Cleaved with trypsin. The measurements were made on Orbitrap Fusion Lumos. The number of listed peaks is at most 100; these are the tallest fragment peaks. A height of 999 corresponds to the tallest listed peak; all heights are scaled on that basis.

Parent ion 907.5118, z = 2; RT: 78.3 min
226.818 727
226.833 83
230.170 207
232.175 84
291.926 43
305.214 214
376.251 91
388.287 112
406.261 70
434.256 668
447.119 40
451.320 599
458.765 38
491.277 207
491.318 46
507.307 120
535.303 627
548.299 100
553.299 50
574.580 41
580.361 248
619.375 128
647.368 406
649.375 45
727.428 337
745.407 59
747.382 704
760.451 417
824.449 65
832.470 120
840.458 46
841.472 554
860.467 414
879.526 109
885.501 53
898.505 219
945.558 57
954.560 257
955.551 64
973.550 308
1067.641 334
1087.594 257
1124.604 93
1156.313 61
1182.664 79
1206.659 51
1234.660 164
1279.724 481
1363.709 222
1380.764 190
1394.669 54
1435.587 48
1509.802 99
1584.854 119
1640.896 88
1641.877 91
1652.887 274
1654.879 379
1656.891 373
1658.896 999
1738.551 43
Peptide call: [TMTpro]-ETPDLLNFEK[TMTpro]
Conf.: 99%
Next best: none
Modifications: a TMTpro tag on the N-terminus and a TMTpro tag on K10 | Chemical formula: C70[13C]14H134N14[15N]4O25 | Calculated mass: 1813.0119 Da | Explained intensity: 56% | Cleavages seen: 9 of 9 | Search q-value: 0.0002
Peak assignments: 305.214 = tag ion | 406.261 = a1 | 434.256 = b1 | 451.320 = y1 | 507.307 = a2 | 535.303 = b2 | 553.299 = internal PDLLN | 580.361 = y2 | 727.428 = y3 | 747.382 = b4 | 824.449 = y4-NH3 | 832.470 = a5 | 841.472 = y4 | 860.467 = b5 | 898.505 = precursor-H2O++ | 945.558 = a6 | 954.560 = y5 | 973.550 = b6 | 1067.641 = y6 | 1087.594 = b7 | 1182.664 = y7 | 1206.659 = a8 | 1234.660 = b8 | 1279.724 = y8 | 1363.709 = b9 | 1380.764 = y9